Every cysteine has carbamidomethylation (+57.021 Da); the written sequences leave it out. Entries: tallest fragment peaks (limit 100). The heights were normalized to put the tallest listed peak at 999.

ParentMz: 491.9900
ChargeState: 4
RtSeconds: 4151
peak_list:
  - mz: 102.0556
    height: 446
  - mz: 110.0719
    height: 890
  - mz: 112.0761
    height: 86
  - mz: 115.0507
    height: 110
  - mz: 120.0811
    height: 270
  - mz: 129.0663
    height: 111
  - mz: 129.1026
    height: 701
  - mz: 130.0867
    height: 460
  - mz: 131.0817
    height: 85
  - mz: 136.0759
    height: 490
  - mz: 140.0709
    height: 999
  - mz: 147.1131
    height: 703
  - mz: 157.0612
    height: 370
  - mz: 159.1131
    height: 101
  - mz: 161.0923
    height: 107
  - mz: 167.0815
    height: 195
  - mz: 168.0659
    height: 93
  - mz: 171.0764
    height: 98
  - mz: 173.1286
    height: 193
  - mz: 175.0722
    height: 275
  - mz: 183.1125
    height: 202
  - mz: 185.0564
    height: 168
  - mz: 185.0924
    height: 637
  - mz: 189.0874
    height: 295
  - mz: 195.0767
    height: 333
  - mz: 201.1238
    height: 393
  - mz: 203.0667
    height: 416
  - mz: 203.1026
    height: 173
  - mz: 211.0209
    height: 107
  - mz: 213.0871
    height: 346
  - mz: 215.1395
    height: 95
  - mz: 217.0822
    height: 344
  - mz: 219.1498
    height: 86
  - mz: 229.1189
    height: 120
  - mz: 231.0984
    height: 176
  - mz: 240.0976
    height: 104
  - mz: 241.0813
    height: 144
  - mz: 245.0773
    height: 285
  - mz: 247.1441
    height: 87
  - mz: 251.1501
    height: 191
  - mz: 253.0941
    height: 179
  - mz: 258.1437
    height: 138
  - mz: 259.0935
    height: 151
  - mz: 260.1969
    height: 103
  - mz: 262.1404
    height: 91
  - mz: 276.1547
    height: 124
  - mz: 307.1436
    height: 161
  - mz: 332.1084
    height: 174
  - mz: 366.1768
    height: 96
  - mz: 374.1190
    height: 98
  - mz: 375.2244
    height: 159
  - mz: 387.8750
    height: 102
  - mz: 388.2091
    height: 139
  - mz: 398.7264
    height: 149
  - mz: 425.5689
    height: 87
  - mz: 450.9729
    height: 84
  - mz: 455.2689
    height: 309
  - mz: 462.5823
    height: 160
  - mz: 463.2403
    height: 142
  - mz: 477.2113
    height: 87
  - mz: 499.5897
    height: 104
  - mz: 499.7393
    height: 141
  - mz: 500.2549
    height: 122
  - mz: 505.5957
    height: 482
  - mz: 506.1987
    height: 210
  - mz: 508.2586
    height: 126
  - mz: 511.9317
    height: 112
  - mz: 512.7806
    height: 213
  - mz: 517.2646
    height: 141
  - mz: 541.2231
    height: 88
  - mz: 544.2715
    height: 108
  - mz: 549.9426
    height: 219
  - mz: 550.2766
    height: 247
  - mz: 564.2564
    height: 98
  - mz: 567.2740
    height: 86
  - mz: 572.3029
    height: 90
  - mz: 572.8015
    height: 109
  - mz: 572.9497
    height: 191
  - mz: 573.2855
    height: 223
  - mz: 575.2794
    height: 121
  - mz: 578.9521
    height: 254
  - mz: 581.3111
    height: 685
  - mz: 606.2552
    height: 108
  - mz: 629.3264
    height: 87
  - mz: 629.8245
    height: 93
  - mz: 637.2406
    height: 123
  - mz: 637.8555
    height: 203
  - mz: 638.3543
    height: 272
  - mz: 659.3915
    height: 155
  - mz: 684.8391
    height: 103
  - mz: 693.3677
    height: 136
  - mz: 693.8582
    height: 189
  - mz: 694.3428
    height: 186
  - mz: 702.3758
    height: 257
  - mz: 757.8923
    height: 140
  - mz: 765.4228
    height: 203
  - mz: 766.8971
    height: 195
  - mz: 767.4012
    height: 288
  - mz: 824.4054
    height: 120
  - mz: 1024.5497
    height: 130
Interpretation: ETSDEEIHDLHQRIDK
Assignment confidence: very strong, 99%
Other candidates: -
Molecular formula: C81H129N25O32
Error: +3.7 ppm
Share of listed intensity explained: 43%
Species: Homo sapiens
Stretches of unproven order: E1-T2, Q12-R13
Fragment ions:
147.1131: y1
262.1404: y2
375.2244: y3
659.3915: y5
398.7264: y6^2
455.2689: y7^2
1024.5497: y8
512.7806: y8^2
581.3111: y9^2
387.8750: y9^3
637.8555: y10^2
425.5689: y10^3
702.3758: y11^2
766.8971: y12^2
824.4054: y13^2
549.9426: y13^3
578.9521: y14^3
231.0984: b2
129.1026: y1-H2O
130.0867: y1-NH3
572.3029: y9-H2O^2
572.8015: y9-NH3^2
693.3677: y11-H2O^2
693.8582: y11-NH3^2
757.8923: y12-H2O^2
213.0871: b2-H2O
102.0556: a1
203.1026: a2
332.1084: internal-SDE
366.1768: internal-IHD
374.1190: internal-DEE
110.0719: immonium H
388.2091: y9^3 isotope
550.2766: y13^3 isotope
638.3543: y10^2 isotope
767.4012: y12^2 isotope

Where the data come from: Taxonomy: Homo sapiens. Sample details: method: Q Exactive, LC-MS/MS. Method used for fragmentation: HCD.